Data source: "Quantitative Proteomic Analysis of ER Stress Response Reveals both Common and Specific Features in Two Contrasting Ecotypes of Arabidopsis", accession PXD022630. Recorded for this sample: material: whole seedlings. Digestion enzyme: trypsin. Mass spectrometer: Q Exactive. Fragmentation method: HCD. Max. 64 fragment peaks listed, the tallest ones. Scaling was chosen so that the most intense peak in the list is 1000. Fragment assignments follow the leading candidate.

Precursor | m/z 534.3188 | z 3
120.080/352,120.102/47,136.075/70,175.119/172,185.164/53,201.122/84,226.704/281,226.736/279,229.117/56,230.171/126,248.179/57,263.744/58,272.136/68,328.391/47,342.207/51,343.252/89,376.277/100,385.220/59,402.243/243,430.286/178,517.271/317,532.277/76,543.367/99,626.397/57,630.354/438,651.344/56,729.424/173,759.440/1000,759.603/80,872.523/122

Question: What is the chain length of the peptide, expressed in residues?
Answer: The peptide has 12 residues.

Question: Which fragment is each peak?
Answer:
175.119  y1 +R
402.243  y3 +IN
517.271  y4 +D
630.354  y5 +I
729.424  y6 +V
343.252  b1 +[TMT6plex]-L
430.286  b2 +S
543.367  b3 +L
759.440  b5 +TD
872.523  b6 +I
272.136  y2-NH3
385.220  y3-NH3
626.397  b4-H2O
201.122  int. SL
229.117  int. DI
230.171  cleaved tag

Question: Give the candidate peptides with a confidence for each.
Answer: [TMT6plex]-LSLTDIVIDINR [almost certain, 99%]

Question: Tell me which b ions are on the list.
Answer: b1, b2, b3, b5 and b6.

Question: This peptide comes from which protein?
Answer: Large ribosomal subunit protein eL14z (RPL14A, Q9SIM4), residues 53 to 64 (other genes whose proteins hold it: 2).